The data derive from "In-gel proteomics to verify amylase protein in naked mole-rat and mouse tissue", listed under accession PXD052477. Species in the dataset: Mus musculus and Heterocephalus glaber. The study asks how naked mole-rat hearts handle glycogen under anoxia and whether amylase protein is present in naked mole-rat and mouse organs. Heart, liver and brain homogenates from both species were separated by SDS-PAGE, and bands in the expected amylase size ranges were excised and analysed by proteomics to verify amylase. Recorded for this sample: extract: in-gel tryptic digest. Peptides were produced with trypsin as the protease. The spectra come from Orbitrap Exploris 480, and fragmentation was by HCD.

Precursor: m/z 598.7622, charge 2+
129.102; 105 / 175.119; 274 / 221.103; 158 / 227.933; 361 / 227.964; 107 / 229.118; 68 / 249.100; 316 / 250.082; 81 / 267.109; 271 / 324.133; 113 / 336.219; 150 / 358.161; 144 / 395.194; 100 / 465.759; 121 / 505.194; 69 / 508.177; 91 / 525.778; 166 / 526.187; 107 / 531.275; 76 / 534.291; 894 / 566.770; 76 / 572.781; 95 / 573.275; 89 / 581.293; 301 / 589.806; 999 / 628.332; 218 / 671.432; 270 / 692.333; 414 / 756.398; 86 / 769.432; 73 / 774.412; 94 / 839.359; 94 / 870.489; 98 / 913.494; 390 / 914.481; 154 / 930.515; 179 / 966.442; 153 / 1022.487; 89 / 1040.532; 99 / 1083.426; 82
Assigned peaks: 395.194 -> y3; 692.333 -> y6; 839.359 -> y7; 1083.426 -> y9; 229.118 -> b2; 358.161 -> b3; 505.194 -> b4; 129.102 -> y1-H2O; 531.275 -> y5-CH4SO; 628.332 -> y6-CH4SO
First choice: IDEM[Oxidation]PEATM[Oxidation]K (0.90)
Chemical formula: C48H81N11O20S2 | Error: -0.2 ppm | Share of listed intensity explained: 18% | Bond coverage: 5 of 9 | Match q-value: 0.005